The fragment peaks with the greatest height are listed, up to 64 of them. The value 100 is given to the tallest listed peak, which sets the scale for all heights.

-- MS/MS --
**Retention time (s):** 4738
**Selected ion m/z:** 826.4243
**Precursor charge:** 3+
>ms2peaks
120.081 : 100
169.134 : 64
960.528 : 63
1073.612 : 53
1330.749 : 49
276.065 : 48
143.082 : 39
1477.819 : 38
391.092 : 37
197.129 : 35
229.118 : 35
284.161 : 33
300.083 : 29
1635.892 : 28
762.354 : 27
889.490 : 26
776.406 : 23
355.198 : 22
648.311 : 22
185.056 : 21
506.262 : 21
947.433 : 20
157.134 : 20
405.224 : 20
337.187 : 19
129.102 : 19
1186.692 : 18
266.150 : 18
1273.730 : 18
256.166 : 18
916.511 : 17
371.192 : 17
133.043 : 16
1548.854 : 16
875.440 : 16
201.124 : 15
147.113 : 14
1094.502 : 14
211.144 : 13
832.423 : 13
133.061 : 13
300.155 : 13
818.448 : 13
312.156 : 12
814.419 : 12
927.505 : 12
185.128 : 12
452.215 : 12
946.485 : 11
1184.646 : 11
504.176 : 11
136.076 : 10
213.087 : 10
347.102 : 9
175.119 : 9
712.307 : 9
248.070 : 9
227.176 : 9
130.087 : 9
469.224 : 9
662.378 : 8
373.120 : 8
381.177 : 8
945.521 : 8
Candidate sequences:
  AAIDC[Carbamidomethyl]DPVSAFGSIIALNRPFDK - 0.99
Mods: carbamidomethylation on C5
Formula: C110H173N29O34S
Theoretical neutral mass: 2476.2420 Da
Bonds covered: 16 of 22
Source protein: Bifunctional purine biosynthesis protein PurH (purH, Q73LG8)
Location: 306-328
Precursor neutral mass: 2476.251 Da
Order taken from the database: C5-D6, P7-V8, N18-R19, P20-D22
Fragment ions: {"120.08": "F immonium", "129.10": "y1-H2O", "130.09": "y1-NH3", "133.04": "C(cam) immonium", "143.08": "b2", "147.11": "y1", "157.13": "internal AI-CO", "169.13": "internal PV-CO", "185.13": "internal AI", "197.13": "internal PV", "201.12": "internal SI", "213.09": "internal DP", "227.18": "internal II", "229.12": "internal ID", "248.07": "internal DC[Carbamidomethyl]-CO", "256.17": "b3", "266.15": "internal PVS-H2O", "276.07": "internal DC[Carbamidomethyl]", "284.16": "internal PVS", "300.16": "internal AID", "312.16": "internal DPV", "355.20": "internal PVSA", "371.19": "b4", "373.12": "internal C[Carbamidomethyl]DP", "391.09": "internal DC[Carbamidomethyl]D", "504.18": "internal IDC[Carbamidomethyl]D", "506.26": "y4", "776.41": "y6", "818.45": "y15²⁺", "889.49": "y7", "916.51": "y17²⁺", "960.53": "y8", "1073.61": "y9", "1186.69": "y10", "1273.73": "y11", "1330.75": "y12", "1477.82": "y13", "1548.85": "y14", "1635.89": "y15"}

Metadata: Sample source (organism): Treponema denticola ATCC 35405. Sample details: strain: ATCC 35405. The digestion used trypsin. MS/MS on Q Exactive, fragmentation by HCD.